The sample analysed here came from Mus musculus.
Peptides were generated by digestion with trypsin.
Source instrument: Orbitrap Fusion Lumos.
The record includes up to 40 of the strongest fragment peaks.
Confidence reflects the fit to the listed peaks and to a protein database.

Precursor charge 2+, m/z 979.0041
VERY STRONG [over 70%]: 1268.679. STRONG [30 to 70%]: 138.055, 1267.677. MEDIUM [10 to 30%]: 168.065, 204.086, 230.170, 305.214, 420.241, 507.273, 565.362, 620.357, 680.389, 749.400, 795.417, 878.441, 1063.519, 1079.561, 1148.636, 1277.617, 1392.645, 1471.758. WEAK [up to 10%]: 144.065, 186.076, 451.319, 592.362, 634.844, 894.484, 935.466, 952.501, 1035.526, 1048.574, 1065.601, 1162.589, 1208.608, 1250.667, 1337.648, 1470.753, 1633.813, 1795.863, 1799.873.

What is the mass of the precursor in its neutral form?
Take the m/z, subtract 1.00728, multiply what remains by 2, and you get 1955.994 Da.

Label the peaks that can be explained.
y1 +K(tmtpro) 451.319; y3 +GG 565.362; y4 +D 680.389; y5 +D 795.417; y6 +V 894.484; y8 +GQ 1079.561; y9 +E 1208.608; y10 +E 1337.648; b1 +(tmtpro)-D 420.241; b2 +S 507.273; b3 +L 620.357; b4 +E 749.400; b5 +E 878.441; b6 +G 935.466; b7 +Q 1063.519; b8 +V 1162.589; b9 +D 1277.617; b10 +D 1392.645; a3 592.362; a7 1035.526; cleaved tag 305.214

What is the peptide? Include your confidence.
(tmtpro)-DSLEEGQVDDGGK(tmtpro)
Match confidence: 99%

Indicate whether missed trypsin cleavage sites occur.
No missed cleavages.

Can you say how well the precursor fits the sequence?
Expected m/z 979.0039; deviation +0.2 ppm.